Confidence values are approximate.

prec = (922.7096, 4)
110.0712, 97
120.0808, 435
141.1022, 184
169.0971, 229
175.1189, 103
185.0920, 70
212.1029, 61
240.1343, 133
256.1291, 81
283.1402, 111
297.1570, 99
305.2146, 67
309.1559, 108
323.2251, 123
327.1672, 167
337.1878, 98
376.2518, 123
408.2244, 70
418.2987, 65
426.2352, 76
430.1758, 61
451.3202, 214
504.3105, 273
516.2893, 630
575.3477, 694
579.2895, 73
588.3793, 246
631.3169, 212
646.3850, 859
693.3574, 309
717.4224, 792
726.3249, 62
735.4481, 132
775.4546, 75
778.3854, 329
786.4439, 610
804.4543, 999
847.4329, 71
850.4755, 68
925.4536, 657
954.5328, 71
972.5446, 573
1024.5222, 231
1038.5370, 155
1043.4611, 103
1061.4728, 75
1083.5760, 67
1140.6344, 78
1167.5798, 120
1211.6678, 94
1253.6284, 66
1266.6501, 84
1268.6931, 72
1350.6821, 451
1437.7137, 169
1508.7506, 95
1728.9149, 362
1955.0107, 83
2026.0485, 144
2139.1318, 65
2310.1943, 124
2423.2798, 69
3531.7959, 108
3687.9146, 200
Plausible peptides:
1) [TMTpro]-AQAAASPAPAAGP[Oxidation]GQMSFTFASPTQVFFDGANVR (confidence 0.55)
2) [TMTpro]-AQAAASPAPAAGPGQM[Oxidation]SFTFASPTQVFFDGANVR (confidence 0.40)
Same sequence; the site is what is uncertain.
Neutral mass: 3686.809 Da
Explained peaks for the leading candidate: 120.08 [imm(F)] | 141.10 [internal PA-CO] | 169.10 [internal PA] | 175.12 [y(1)] | 185.09 [internal SP] | 240.13 [internal APA] | 256.13 [internal ASP] | 297.16 [internal PAAG] | 305.21 [cleaved tag] | 309.16 [internal PTQ-H2O] | 327.17 [internal PTQ] | 337.19 [internal PAPA] | 376.25 [b(1)] | 408.22 [internal PAPAA] | 426.24 [internal PTQV] | 430.18 [internal P[Oxidation]GQM] | 504.31 [b(2)] | 516.29 [y(5)] | 575.35 [b(3)] | 631.32 [y(6)] | 646.39 [b(4)] | 717.42 [b(5)] | 778.39 [y(7)] | 786.44 [b(6)-H2O] | 804.45 [b(6)] | 925.45 [y(8)] | 954.53 [b(8)-H2O] | 972.54 [b(8)] | 1024.52 [y(9)] | 1140.63 [b(10)] | 1211.67 [b(11)] | 1253.63 [y(11)] | 1268.69 [b(12)] | 1350.68 [y(12)] | 1437.71 [y(13)] | 1508.75 [y(14)]

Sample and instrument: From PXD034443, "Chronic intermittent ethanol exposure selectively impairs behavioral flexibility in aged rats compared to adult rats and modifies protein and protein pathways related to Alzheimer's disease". The sample was sourced from Rattus norvegicus. Conditions of this sample: material: hippocampus; time: young adult (8 weeks old at start); tmt mix: ethanol gavage and water gavage rats; fraction: 7. The peptides result from digestion with trypsin. Instrument for these spectra: Q Exactive HF.